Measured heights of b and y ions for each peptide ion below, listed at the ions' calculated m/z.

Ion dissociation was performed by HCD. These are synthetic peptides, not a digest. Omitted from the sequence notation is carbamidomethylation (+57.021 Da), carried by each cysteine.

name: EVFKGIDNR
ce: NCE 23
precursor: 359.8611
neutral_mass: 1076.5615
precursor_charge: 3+
mz_array: [175.119, 202.598, 229.118, 259.140, 289.162, 351.698, 404.189, 425.233, 474.767, 517.273, 561.303, 574.294, 702.389]
intensity_array: [6, 4, 2, 2, 54, 45, 100, 94, 6, 5, 9, 62, 3]
label: ["y1", "y3²⁺", "b2", "y4²⁺", "y2", "y6²⁺", "y3", "y7²⁺", "y8²⁺", "y4", "b5", "y5", "y6"]

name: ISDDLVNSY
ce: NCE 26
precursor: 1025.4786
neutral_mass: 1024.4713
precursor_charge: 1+
mz_array: [201.123, 269.113, 316.150, 383.156, 431.177, 482.225, 544.261, 595.309, 643.330, 757.373, 825.362, 844.405, 912.395]
intensity_array: [4, 7, 5, 13, 100, 12, 66, 6, 75, 28, 2, 27, 2]
label: ["b2", "y2", "b3", "y3", "b4", "y4", "b5", "y5", "b6", "b7", "y7", "b8", "y8"]

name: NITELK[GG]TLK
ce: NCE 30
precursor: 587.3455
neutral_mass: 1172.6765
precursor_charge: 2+
mz_array: [147.113, 228.134, 260.197, 329.182, 361.245, 458.225, 473.782, 530.324, 603.382, 716.466, 845.509, 946.557, 1059.641]
intensity_array: [5, 22, 1, 3, 5, 2, 6, 4, 8, 13, 17, 100, 1]
label: ["y1", "b2", "y2", "b3", "y3", "b4", "y7²⁺", "y8²⁺", "y4", "y5", "y6", "y7", "y8"]

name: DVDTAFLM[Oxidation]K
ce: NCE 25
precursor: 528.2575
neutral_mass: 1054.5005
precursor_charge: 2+
mz_array: [147.113, 215.103, 294.148, 330.130, 407.232, 421.210, 431.177, 502.214, 554.301, 625.338, 649.283, 726.385, 841.412, 909.402]
intensity_array: [4, 43, 7, 11, 6, 2, 6, 2, 16, 18, 1, 21, 100, 2]
label: ["y1", "b2", "y2", "b3", "y3", "y7²⁺", "b4", "b5", "y4", "y5", "b6", "y6", "y7", "b8"]

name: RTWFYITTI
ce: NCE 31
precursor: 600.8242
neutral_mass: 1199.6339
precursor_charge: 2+
mz_array: [132.102, 233.150, 377.687, 444.235, 484.753, 591.304, 754.367, 867.451, 968.499, 1069.547]
intensity_array: [30, 67, 4, 5, 7, 51, 100, 59, 35, 12]
label: ["y1", "y2", "b5²⁺", "b3", "b7²⁺", "b4", "b5", "b6", "b7", "b8"]

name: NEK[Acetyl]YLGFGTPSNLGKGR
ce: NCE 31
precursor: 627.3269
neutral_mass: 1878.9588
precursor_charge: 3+
mz_array: [175.119, 232.140, 244.093, 322.696, 360.235, 366.212, 414.198, 414.738, 417.257, 465.262, 493.773, 530.341, 567.307, 577.262, 595.817, 644.384, 652.359, 675.820, 690.346, 731.416, 733.891, 747.367, 818.944, 828.469, 894.436, 929.516, 951.457, 986.538, 1133.606, 1190.628, 1303.712]
intensity_array: [1, 7, 7, 1, 2, 3, 45, 56, 14, 6, 13, 5, 9, 9, 38, 9, 32, 1, 5, 13, 21, 6, 15, 100, 1, 7, 1, 21, 6, 16, 4]
label: ["y1", "y2", "b2", "y6²⁺", "y3", "y7²⁺", "b3", "y8²⁺", "y4", "y9²⁺", "y10²⁺", "y5", "y11²⁺", "b4", "y12²⁺", "y6", "y13²⁺", "b12²⁺", "b5", "y7", "y14²⁺", "b6", "y15²⁺", "y8", "b7", "y9", "b8", "y10", "y11", "y12", "y13"]

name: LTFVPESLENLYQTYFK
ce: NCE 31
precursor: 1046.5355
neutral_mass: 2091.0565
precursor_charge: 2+
mz_array: [147.113, 215.139, 294.181, 362.207, 457.245, 461.276, 558.292, 686.351, 816.401, 849.414, 962.498, 1076.541, 1205.584, 1318.668, 1405.700, 1406.720, 1534.779, 1631.795]
intensity_array: [6, 25, 17, 40, 10, 10, 17, 23, 29, 31, 13, 19, 23, 10, 23, 12, 6, 100]
label: ["y1", "b2", "y2", "b3", "y3", "b4", "y4", "y5", "y13²⁺", "y6", "y7", "y8", "y9", "y10", "y11", "b12", "b13", "y13"]

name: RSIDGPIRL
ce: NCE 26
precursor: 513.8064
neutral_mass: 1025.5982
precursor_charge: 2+
mz_array: [132.102, 313.666, 401.287, 448.259, 472.251, 529.273, 555.361, 670.388, 739.410, 783.472, 870.504]
intensity_array: [1, 2, 4, 15, 100, 5, 97, 1, 4, 1, 5]
label: ["y1", "b6²⁺", "y3", "b8²⁺", "b4", "b5", "y5", "y6", "b7", "y7", "y8"]

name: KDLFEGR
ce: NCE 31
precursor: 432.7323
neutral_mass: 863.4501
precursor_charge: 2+
mz_array: [175.119, 232.140, 244.129, 357.213, 361.183, 508.251, 621.336, 736.362]
intensity_array: [10, 24, 8, 3, 11, 33, 57, 100]
label: ["y1", "y2", "b2", "b3", "y3", "y4", "y5", "y6"]

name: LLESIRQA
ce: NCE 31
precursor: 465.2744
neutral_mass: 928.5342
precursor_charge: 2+
mz_array: [218.114, 227.175, 374.215, 487.299, 574.331, 703.373, 816.457]
intensity_array: [2, 15, 4, 6, 36, 100, 26]
label: ["y2", "b2", "y3", "y4", "y5", "y6", "y7"]

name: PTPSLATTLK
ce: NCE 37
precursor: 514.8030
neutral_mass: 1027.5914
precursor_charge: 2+
mz_array: [147.113, 199.108, 260.197, 361.245, 383.193, 415.753, 462.292, 496.277, 533.329, 646.413, 733.445, 830.498, 931.546]
intensity_array: [26, 73, 17, 26, 2, 52, 38, 2, 40, 36, 75, 100, 8]
label: ["y1", "b2", "y2", "y3", "b4", "y8²⁺", "y4", "b5", "y5", "y6", "y7", "y8", "y9"]

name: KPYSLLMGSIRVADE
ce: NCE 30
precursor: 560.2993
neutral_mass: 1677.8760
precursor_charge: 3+
mz_array: [148.060, 226.155, 263.087, 334.124, 351.713, 389.218, 395.209, 433.193, 476.250, 489.240, 589.334, 623.852, 702.419, 708.905, 766.419, 789.410, 833.459, 846.432, 890.480, 977.472, 1090.597]
intensity_array: [37, 8, 29, 2, 1, 3, 2, 2, 6, 4, 59, 13, 100, 22, 19, 18, 10, 88, 6, 26, 2]
label: ["y1", "b2", "y2", "y3", "b6²⁺", "b3", "y7²⁺", "y4", "b4", "y9²⁺", "b5", "b11²⁺", "b6", "b13²⁺", "b14²⁺", "y7", "b7", "y8", "b8", "y9", "b10"]

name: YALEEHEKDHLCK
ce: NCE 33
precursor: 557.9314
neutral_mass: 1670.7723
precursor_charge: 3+
mz_array: [147.113, 235.108, 279.147, 307.143, 348.192, 372.172, 400.708, 420.228, 465.229, 533.759, 557.286, 598.280, 662.801, 672.313, 719.343, 754.862, 800.408, 929.451, 1066.510, 1195.552]
intensity_array: [5, 45, 2, 41, 2, 2, 1, 11, 2, 22, 20, 20, 28, 8, 100, 73, 9, 9, 4, 2]
label: ["y1", "b2", "y4²⁺", "y2", "b3", "b6²⁺", "y6²⁺", "y3", "y7²⁺", "y8²⁺", "y4", "y9²⁺", "y10²⁺", "y5", "y11²⁺", "y12²⁺", "y6", "y7", "y8", "y9"]